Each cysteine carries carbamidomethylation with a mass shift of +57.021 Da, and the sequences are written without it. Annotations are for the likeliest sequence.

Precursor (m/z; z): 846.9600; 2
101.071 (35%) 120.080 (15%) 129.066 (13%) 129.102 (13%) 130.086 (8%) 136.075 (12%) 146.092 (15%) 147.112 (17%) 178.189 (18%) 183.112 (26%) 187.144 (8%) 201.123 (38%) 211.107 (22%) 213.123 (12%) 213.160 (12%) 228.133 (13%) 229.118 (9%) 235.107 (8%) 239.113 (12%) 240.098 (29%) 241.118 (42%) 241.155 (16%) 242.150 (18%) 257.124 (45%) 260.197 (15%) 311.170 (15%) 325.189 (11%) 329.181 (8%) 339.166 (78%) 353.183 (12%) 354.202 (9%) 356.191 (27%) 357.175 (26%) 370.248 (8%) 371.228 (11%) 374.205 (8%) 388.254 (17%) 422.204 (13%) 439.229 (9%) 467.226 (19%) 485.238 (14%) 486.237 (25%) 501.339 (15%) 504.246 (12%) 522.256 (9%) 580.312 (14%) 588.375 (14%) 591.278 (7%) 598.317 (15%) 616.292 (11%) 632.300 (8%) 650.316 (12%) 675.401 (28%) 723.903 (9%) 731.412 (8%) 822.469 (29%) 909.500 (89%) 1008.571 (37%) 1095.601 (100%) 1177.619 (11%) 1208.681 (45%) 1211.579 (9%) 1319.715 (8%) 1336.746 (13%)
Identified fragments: {"y1": 147.112, "y2": 260.197, "y3": 388.254, "y4": 501.339, "y5": 588.375, "y6": 675.401, "y7": 822.469, "y8": 909.500, "y9": 1008.571, "y10": 1095.601, "y11": 1208.681, "y12": 1336.746, "b2": 229.118, "b3": 357.175, "b4": 485.238, "b5": 598.317, "y1-H2O": 129.102, "y1-NH3": 130.086, "y3-NH3": 371.228, "y12-NH3": 1319.715, "y13-H2O++": 723.903, "b2-H2O": 211.107, "b3-H2O": 339.166, "b4-H2O": 467.226, "b5-H2O": 580.312, "a2": 201.123, "a3": 329.181, "VQ internal": 228.133, "SF internal": 235.107, "QL internal": 242.150, "QQ internal": 257.124, "VQQ internal": 356.191, "immonium Q": 101.071, "immonium F": 120.080}
ID: EVQQLSVSFSSLQIK (confidence 99%)
Modified residues: none
Elemental formula: C75H125N19O25
Theoretical neutral mass: 1691.9094 Da
Share of listed intensity explained: 68%
Bonds covered: 13 of 14
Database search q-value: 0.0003
Neutral mass: 1691.905 Da

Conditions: For digestion, trypsin was used. Acquisition was done on Orbitrap Fusion Lumos.